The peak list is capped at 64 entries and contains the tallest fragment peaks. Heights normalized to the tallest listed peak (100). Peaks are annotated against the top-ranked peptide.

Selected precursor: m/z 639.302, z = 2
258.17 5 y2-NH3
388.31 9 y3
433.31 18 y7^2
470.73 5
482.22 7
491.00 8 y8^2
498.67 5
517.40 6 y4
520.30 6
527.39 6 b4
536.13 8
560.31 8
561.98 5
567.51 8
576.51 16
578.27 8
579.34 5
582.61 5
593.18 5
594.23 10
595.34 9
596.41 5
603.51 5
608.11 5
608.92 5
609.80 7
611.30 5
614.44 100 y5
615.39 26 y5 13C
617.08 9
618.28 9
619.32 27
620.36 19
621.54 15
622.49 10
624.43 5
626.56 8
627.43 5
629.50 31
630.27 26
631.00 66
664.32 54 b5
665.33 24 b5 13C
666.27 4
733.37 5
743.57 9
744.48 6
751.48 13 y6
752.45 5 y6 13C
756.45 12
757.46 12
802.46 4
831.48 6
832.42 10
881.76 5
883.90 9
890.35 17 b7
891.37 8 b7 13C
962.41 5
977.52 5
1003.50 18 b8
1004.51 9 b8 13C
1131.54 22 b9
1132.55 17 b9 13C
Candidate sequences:
#1 (-17.03)-QWDNHPEIQK (near certain)
Modifications: cyclisation to pyroglutamate on the N-terminus
Elemental formula: C57H80N16O18
Calculated mass: 1276.5836 Da
Explained intensity: 44%
Backbone bonds with an ion: 8 of 9
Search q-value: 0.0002
Order taken from the database: Q1-W2

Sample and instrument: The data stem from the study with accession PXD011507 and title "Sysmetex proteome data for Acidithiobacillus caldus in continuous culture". Taxonomy: Acidithiobacillus caldus. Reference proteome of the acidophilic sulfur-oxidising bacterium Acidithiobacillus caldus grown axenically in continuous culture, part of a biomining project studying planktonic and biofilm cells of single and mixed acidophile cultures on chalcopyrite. The peptides come from proteins digested with trypsin. Setup: LTQ Orbitrap Elite, CID. Fragment m/z values are accurate only to about 0.5.